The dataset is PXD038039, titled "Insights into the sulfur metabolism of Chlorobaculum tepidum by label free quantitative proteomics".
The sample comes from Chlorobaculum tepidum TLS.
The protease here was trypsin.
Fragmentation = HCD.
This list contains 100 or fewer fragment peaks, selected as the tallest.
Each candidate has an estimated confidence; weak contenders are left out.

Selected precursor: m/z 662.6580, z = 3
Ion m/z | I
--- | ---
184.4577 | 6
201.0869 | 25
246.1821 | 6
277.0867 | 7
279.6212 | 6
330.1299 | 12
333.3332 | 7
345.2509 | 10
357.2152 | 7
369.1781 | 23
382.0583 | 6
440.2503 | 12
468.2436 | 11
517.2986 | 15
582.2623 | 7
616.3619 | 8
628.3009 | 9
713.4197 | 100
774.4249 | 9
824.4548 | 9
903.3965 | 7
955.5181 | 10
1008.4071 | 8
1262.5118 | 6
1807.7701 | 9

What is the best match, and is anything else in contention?
AEEM(ox)KSPNQNQPVGDVVK, probability 99%

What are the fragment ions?
246.1821 [y2] | 345.2509 [y3] | 517.2986 [y5] | 616.3619 [y6] | 713.4197 [y7] | 357.2152 [y7++] | 955.5181 [y9] | 201.0869 [b2] | 330.1299 [b3] | 903.3965 [b8] | 824.4548 [y8-NH3] | 277.0867 [internal-EM(ox)] | 369.1781 [internal-PVGD] | 468.2436 [internal-PVGDV] | 582.2623 [internal-PNQNQ]

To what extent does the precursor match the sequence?
The m/z calculates to 662.6581, so the error is -0.1 ppm.

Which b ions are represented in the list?
b2, b3 and b8.

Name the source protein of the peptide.
Uncharacterized protein (CT0310, Q8KFL6), residues 2 to 19.